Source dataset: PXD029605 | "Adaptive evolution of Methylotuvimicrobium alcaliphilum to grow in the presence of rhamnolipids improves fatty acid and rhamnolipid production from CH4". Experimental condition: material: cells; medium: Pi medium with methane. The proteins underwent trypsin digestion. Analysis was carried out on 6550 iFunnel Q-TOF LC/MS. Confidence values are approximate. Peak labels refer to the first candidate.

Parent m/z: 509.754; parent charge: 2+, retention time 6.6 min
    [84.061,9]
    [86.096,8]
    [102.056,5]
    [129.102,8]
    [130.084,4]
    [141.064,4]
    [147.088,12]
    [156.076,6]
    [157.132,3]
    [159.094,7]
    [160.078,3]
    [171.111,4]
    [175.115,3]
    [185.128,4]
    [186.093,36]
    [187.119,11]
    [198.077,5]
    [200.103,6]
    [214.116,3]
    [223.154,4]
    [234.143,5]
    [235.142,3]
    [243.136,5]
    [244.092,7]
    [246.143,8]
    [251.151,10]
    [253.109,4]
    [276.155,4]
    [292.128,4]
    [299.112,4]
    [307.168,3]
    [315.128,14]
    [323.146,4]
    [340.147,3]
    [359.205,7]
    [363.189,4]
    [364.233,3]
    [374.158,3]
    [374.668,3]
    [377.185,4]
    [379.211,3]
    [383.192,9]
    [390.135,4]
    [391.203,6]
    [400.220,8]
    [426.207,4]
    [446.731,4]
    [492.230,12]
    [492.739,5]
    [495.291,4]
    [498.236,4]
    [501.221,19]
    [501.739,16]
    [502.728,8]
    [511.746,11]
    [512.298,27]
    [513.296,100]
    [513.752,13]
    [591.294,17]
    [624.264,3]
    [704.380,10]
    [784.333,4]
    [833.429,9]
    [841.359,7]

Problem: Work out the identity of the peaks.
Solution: 234.143 (y2 +SK), 363.189 (y3 +E), 492.230 (y4 +E), 591.294 (y5 +V), 704.380 (y6 +I), 833.429 (y7 +E), 315.128 (b3 +ANE), 129.102 (y1-H2O), 130.084 (y1-NH3), 86.096 (Imm-L/I), 102.056 (Imm-E)

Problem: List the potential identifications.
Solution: ANEIVEESK 99%

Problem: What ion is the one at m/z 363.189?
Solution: The ion y3 accounts for m/z 363.189: the last 3 residues (ESK), charge 1+.